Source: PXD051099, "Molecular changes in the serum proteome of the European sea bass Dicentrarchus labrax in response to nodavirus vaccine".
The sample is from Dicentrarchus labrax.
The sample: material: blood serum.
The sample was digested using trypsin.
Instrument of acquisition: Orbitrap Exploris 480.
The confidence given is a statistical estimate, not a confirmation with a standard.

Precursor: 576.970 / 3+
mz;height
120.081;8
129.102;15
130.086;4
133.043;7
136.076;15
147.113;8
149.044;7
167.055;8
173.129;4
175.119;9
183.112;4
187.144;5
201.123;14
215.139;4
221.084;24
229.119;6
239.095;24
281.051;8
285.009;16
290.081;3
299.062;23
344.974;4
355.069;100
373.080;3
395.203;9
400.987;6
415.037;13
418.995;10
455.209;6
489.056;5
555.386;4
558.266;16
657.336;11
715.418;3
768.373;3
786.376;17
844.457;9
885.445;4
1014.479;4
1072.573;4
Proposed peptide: KVLTLC(+57.02)EVEVYGYR, 0.99
Calculated monoisotopic mass: 1727.8916 Da
Explained intensity: 25%
Bond coverage: 8 of 13
Protein match: F5/8 type C domain-containing protein (LOC127367577, A0A8C4DJV4)
Location: 150-163
Neutral mass: 1727.888 Da
Stretches of unproven order: K1-L5, G12-Y13
Annotated peaks: y1+ (175.119), y3+ (395.203), y4+ (558.266), y5+ (657.336), y6+ (786.376), y7+ (885.445), y8+ (1014.479), b5+ (555.386), b6+ (715.418), b7+ (844.457), b9+ (1072.573), y6-H2O+ (768.373), imm. C(cam) (133.043), imm. Y (136.076)